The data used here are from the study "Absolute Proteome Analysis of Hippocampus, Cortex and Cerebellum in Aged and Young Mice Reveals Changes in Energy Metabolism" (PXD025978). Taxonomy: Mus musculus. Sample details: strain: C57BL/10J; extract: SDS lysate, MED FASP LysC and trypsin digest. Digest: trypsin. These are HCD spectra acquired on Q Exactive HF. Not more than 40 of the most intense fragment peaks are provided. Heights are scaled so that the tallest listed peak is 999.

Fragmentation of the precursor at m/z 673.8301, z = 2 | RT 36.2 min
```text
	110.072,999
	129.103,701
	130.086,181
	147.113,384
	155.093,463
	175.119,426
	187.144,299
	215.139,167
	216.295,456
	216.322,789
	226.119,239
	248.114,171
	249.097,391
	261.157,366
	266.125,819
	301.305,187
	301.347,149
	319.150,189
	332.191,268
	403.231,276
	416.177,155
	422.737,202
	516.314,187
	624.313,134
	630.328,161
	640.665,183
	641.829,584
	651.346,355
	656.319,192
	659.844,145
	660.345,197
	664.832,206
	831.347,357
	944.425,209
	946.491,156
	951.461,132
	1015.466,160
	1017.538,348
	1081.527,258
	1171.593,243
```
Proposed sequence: HQAFM(+15.99)AELAANK
Confidence in the match: very high, 99%
Not ruled out: none close
Modified residues: oxidation on M5
Elemental formula: C58H91N17O18S
Share of listed intensity explained: 58%
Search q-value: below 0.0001
Measured neutral mass: 1345.646 Da
Residues whose order the peaks leave open: H1-Q2, A3-E7
Peak annotations: 110.072 imm. H, 129.103 y1-H2O, 130.086 y1-NH3, 147.113 y1, 248.114 b2-H2O, 249.097 b2-NH3, 261.157 y2, 266.125 b2, 319.150 b3-H2O, 332.191 y3, 403.231 y4, 416.177 b7 2+, 516.314 y5, 641.829 p-CH4SO 2+, 664.832 p-H2O 2+, 831.347 b7, 944.425 b8, 1015.466 b9, 1017.538 y10-CH4SO, 1081.527 y10